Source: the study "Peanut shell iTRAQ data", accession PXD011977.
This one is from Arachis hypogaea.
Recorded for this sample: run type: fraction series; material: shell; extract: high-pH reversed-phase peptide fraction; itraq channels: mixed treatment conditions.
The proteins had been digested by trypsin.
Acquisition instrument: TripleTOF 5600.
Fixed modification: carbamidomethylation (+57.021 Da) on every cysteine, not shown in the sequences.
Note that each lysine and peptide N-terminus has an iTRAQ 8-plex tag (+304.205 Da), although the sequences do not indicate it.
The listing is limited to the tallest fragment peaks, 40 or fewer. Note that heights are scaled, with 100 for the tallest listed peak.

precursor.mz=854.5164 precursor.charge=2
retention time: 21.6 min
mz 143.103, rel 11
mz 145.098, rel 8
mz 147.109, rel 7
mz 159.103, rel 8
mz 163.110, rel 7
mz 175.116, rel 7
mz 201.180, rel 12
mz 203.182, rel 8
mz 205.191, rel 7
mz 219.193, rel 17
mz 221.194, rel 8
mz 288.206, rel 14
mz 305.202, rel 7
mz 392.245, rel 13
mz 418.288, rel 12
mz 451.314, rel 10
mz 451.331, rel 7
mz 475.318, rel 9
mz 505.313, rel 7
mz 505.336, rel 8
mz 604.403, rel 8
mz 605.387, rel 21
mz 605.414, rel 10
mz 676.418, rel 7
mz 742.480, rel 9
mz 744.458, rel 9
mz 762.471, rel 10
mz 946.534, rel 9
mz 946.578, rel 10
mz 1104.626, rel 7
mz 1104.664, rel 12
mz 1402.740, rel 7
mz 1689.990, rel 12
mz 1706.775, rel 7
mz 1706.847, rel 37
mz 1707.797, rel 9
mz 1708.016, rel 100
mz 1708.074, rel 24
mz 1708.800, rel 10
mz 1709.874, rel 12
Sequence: SLVGTPLMPGK
Assignment confidence: firm, 99%
PTMs: only the fixed ones
Molecular formula: C63[13C]14H134N18[15N]2O20S
Monoisotopic mass: 1707.0214 Da
Share of listed intensity explained: 19%
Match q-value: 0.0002
Measured neutral mass: 1707.018 Da
Peak identities: 451.314 (y1), 605.387 (y3), 946.578 (y6), 1104.626 (y8), 392.245 (b1), 505.336 (b2), 604.403 (b3), 762.471 (b5), 744.458 (b5-H2O)